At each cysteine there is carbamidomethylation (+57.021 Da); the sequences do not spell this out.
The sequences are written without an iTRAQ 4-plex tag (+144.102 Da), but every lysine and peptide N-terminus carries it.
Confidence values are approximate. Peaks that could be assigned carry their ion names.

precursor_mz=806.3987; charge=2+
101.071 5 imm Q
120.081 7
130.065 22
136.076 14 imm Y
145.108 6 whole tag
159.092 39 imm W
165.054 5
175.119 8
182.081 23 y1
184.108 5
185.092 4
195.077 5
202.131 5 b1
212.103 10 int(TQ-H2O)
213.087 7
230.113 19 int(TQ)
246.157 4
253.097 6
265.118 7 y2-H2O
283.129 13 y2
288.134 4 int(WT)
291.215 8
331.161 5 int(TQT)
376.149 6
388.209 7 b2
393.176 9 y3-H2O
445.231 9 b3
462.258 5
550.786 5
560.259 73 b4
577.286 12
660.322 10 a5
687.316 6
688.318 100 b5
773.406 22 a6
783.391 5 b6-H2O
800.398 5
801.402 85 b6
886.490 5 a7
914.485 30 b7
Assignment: GWGDQLIWTQTY 99%
Elemental formula: C73[13C]3H106N17[15N]O21
Calculated monoisotopic mass: 1610.7851 Da
Intensity explained: 80%
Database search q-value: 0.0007
Protein: Anterior gradient protein 2 homolog (Agr2, O88312)
Residues: 47-58
Species: Mus musculus
Order taken from the database: W8-Q10

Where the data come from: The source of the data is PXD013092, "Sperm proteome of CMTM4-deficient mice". Derived from Mus musculus. Experimental condition: material: sperm; itraq mix: Cmtm4 knockout and wild type. Digest: trypsin. The instrument used was Q Exactive.